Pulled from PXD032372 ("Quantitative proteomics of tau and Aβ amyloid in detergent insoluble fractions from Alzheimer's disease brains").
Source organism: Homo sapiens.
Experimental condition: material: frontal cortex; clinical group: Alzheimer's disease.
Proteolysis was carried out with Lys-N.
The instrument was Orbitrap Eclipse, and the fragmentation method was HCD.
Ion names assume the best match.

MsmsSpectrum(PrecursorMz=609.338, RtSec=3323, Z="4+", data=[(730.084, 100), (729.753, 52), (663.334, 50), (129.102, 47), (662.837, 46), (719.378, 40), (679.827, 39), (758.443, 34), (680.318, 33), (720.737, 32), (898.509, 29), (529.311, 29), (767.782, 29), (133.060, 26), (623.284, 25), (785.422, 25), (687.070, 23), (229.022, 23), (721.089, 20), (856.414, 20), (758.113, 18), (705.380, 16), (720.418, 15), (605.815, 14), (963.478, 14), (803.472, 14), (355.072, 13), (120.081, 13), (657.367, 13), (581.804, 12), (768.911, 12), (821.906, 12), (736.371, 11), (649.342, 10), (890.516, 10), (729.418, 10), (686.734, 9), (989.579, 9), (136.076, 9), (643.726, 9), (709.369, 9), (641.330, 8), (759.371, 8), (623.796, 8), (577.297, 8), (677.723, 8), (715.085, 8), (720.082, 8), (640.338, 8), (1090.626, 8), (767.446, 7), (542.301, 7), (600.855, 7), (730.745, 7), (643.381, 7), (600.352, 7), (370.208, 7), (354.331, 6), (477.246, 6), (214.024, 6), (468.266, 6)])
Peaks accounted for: y5 (529.311), y6 (657.367), y7 (785.422), y8 (898.509), b10 2+ (605.815), b11 2+ (662.837), b12 2+ (719.378), b13 2+ (768.911), y6-NH3 (640.338), b2-H2O 2+ (120.081), int LQQ (370.208), b11 2+ 13C (663.334)
First choice: KQAQQQRNLDNIVLQQPRIGS [good, 90%]
Modifications: none; Formula: C102H176N36O33; Monoisotopic mass: 2433.3201 Da; Backbone bonds with an ion: 7 of 20; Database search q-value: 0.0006; Organism: Homo sapiens